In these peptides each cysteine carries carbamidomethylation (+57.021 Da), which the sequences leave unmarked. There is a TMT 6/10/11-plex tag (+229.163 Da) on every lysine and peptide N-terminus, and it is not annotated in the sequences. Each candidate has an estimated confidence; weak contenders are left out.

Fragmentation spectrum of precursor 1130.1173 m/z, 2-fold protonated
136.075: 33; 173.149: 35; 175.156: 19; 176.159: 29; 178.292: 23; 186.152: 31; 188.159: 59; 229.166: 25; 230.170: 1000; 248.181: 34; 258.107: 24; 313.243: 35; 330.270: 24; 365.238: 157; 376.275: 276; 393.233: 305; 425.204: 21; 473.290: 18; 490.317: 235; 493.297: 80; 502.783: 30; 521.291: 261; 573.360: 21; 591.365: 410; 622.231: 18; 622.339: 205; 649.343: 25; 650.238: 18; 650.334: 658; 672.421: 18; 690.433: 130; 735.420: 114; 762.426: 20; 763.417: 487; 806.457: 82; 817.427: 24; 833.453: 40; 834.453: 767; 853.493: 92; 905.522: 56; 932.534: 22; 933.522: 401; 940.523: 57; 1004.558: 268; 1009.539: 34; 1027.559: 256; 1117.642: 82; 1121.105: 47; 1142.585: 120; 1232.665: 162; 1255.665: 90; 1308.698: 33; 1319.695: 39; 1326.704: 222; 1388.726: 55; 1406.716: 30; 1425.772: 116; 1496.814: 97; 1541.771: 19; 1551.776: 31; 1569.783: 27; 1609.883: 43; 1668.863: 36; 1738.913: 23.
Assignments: 376.275 [y1 +K] | 490.317 [y2 +N] | 591.365 [y3 +T] | 690.433 [y4 +V] | 853.493 [y5 +Y] | 940.523 [y6 +S] | 1027.559 [y7 +S] | 1142.585 [y8 +D] | 1255.665 [y9 +L] | 1326.704 [y10 +A] | 1425.772 [y11 +V] | 1496.814 [y12 +A] | 1609.883 [y13 +L] | 393.233 [b1 +Y] | 521.291 [b2 +Q] | 650.334 [b3 +E] | 763.417 [b4 +L] | 834.453 [b5 +A] | 933.522 [b6 +V] | 1004.558 [b7 +A] | 1117.642 [b8 +L] | 1232.665 [b9 +D] | 1319.695 [b10 +S] | 1569.783 [b12 +SY] | 1668.863 [b13 +V] | 473.290 [y2-NH3] | 573.360 [y3-H2O] | 672.421 [y4-H2O] | 1009.539 [y7-H2O] | 1308.698 [y10-H2O] | 817.427 [b5-NH3] | 1388.726 [b11-H2O] | 1551.776 [b12-H2O] | 365.238 [a1] | 493.297 [a2] | 622.339 [a3] | 735.420 [a4] | 806.457 [a5] | 905.522 [a6] | 1121.105 [prec-H2O++] | 258.107 [internal-QE] | 136.075 [imm. Y] | 230.170 [whole tag]
Best candidate: YQELAVALDSSYVTNK
Conf.: confident
Could also be: nothing close
PTMs: only the fixed ones
Elemental formula: C96[13C]8H165N21[15N]2O32
Calculated mass: 2258.2200 Da
Intensity explained: 93%
Protein: Golgin subfamily A member 2 (Golga2, Q921M4)
Taxon: Mus musculus
Observed mass: 2258.220 Da

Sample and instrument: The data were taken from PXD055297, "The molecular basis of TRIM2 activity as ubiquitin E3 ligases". Organisms in this study: Homo sapiens and Mus musculus. Sample conditions: method: TMT isobaric labelling, high pH reversed-phase fractionation, nanoLC-MS/MS DDA; fraction: fraction 3. For digestion, trypsin was used. Ions fragmented via HCD.